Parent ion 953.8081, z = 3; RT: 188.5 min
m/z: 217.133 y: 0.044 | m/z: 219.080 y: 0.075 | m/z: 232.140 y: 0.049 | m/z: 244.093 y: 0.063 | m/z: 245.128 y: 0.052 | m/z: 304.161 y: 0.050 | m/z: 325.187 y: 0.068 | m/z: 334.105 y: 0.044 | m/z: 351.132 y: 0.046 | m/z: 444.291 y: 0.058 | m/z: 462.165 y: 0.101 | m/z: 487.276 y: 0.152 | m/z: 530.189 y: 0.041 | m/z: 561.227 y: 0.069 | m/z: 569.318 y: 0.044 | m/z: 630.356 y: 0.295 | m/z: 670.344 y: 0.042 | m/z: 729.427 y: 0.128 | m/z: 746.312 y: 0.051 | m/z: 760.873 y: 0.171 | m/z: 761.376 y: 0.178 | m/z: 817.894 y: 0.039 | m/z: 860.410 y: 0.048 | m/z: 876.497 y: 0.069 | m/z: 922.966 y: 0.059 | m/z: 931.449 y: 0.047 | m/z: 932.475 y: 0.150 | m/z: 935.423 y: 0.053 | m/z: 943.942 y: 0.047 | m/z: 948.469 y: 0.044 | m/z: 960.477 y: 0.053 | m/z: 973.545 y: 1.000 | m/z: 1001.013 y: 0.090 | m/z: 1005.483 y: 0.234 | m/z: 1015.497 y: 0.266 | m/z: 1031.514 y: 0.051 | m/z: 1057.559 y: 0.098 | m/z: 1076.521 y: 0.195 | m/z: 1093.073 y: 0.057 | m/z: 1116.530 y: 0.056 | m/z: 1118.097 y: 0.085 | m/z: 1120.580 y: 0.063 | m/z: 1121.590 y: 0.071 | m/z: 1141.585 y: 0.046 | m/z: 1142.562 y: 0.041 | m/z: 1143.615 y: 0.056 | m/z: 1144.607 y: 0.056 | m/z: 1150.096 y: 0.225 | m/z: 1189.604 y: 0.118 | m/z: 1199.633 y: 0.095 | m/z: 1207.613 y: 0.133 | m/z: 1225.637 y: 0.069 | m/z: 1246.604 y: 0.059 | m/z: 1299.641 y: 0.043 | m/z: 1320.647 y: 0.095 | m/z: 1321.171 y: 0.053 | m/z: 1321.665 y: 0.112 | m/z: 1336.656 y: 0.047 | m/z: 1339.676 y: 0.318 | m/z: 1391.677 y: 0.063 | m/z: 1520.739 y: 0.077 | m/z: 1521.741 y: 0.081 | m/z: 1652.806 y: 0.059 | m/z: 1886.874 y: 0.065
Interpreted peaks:
232.140  y2 +GR
444.291  y4 +VL
630.356  y6 +GE
729.427  y7 +V
876.497  y8 +F
973.545  y9 +P
487.276  y9²⁺
1120.580  y10 +M[Oxidation]
1207.613  y11 +S
1336.656  y12 +E
1520.739  y14 +PS
760.873  y14²⁺
817.894  y15²⁺ +N
922.966  y17²⁺ +PL
1001.013  y18²⁺ +R
1057.559  y19²⁺ +L
1093.073  y20²⁺ +A
1150.096  y21²⁺ +N
1199.633  y22²⁺ +V
1321.171  y24²⁺ +DQ
219.080  b2 +SM
334.105  b3 +D
462.165  b4 +Q
746.312  b7 +VNA
1015.497  b9 +LR
1225.637  b11 +PL
1339.676  b12 +N
670.344  b12²⁺
1652.806  b15 +PSE
1886.874  b17 +SM[Oxidation]
943.942  b17²⁺
1143.615  y11-CH4SO
1189.604  y11-H2O
1118.097  y21-CH4SO²⁺
1141.585  y21-NH3²⁺
1321.665  b12-H2O
935.423  b17-NH3²⁺
932.475  p-CH4SO³⁺
217.133  internal-PF-CO
244.093  internal-DQ
245.128  internal-PF
325.187  internal-PLN
761.376  y14²⁺ M+1
1121.590  y10 M+1
1521.741  y14 M+1
Sequences that fit:
* SMDQVNALRPLNPSESM[Oxidation]PFVGEVLGR (0.99)
Modified residues: oxidation on M17; Formula: C122H199N35O40S2; Theoretical neutral mass: 2858.4055 Da; Precursor mass error: -1.1 ppm; Cleavages seen: 19 of 25; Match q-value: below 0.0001; Observed mass: 2858.402 Da

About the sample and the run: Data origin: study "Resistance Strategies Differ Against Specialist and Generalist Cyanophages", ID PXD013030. Sample conditions: organism: Synechococcus; treatment: cyanophage infection. Digestion: trypsin. Acquired on Q Exactive with HCD.